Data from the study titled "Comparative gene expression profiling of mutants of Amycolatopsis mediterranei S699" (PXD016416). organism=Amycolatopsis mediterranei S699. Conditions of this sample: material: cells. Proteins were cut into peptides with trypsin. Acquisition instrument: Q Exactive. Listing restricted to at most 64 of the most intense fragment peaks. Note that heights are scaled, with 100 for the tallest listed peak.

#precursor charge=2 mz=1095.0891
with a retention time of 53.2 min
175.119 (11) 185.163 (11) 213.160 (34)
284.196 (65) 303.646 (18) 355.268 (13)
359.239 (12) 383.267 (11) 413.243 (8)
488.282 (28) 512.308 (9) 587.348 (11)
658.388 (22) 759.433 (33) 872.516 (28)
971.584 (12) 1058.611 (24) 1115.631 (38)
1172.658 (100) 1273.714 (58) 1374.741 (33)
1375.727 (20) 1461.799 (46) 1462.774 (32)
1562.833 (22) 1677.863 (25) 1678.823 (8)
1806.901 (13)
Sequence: VLAVEDTSTTGGSVLTAVEALR
Probability: 0.99
Modified residues: none
Formula: C93H161N25O35
Monoisotopic mass: 2188.1587 Da
Precursor error: +2.3 ppm
Intensity explained: 88%
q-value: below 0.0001
Matched peaks: y1 at 175.119, a2 at 185.163, b2 at 213.160, b3 at 284.196, a4 at 355.268, y3 at 359.239, b4 at 383.267, y4 at 488.282, b5 at 512.308, y5 at 587.348, y6 at 658.388, y7 at 759.433, y8 at 872.516, y9 at 971.584, y10 at 1058.611, y11 at 1115.631, y12 at 1172.658, y13 at 1273.714, y14 at 1374.741, y15 at 1461.799, y16 at 1562.833, y17 at 1677.863, y18 at 1806.901